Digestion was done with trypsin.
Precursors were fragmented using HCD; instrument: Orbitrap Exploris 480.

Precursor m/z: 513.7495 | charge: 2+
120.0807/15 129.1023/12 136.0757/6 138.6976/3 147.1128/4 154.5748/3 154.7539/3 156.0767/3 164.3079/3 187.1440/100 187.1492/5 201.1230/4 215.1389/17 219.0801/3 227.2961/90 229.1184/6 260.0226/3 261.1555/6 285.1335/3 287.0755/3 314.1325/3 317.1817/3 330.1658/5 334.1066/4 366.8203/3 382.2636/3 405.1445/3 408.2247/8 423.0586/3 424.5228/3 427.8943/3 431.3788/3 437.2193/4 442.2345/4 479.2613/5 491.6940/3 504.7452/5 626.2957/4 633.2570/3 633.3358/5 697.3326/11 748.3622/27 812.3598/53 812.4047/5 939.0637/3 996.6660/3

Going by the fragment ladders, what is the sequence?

Neutral mass 1025.484 Da (precursor m/z 513.7495, 2+).

The y ions, taken from the C-terminus, build up from water plus a proton (19.018):
y1 147.1128: +128.0950 = K
y2 261.1555: +114.0427 = N
y3 408.2247: +147.0692 = F
y4 479.2613: +71.0366 = A
y5 626.2957: +147.0344 = M(+15.99)
y6 697.3326: +71.0369 = A
y7 812.3598: +115.0272 = D
MH+ exceeds the last y ion by 214.13, corresponding to a gap that could be L/I + T

b ions in order from the N-terminus, measured from a proton (1.007):
b2 215.1389: +214.1316 = a gap that could be L/I + T
b3 330.1658: +115.0269 = D

These singly charged ions give only part of the sequence: [214.1316 Da]DAM[Oxidation]AFNK.

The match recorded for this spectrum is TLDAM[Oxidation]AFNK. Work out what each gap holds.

TL weighs 214.132, for the gap of 214.1316.
Whole peptide: calculated 1025.485 Da, measured 1025.484.

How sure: 99%
Fragment assignments: 187.1440 is a2, 812.3598 is y7, 748.3622 is y7-64, 215.1389 is b2, 120.0807 is imm. F, 129.1023 is y1-18, 697.3326 is y6, 408.2247 is y3, 261.1555 is y2, 229.1184 is internal-LD, 504.7452 is parent-18^2+, 633.3358 is y6-64, 330.1658 is b3, 479.2613 is y4, 147.1128 is y1, 626.2957 is y5, 201.1230 is internal-LD-28, 334.1066 is internal-DAM[Oxidation], 405.1445 is internal-DAM[Oxidation]A, 219.0801 is internal-AM[Oxidation]